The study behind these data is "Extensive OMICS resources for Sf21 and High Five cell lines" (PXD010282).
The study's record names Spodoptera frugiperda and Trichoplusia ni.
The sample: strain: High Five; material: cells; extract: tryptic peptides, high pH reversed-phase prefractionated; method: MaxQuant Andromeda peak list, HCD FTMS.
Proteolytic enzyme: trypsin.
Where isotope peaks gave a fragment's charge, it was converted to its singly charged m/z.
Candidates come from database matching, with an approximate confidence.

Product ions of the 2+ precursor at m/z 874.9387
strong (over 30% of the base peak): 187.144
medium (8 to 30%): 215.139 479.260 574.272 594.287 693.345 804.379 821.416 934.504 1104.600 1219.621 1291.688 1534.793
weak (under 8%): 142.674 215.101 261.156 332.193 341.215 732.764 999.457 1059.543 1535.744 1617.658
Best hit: TIEDADGLIQVDFANK
ID confidence: 0.99
Formula: C76H121N19O28
Monoisotopic mass: 1747.8628 Da
Matched intensity: 81%
Cleavages seen: 10 of 15
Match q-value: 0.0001
Protein's organism: Trichoplusia ni
Explained peaks: 187.144 a2, 215.101 internal VD, 215.139 b2, 261.156 y2, 332.193 y3, 341.215 internal IQV, 479.260 y4, 594.287 y5, 693.345 y6, 804.379 y7-NH3, 821.416 y7, 934.504 y8, 1104.600 y10, 1219.621 y11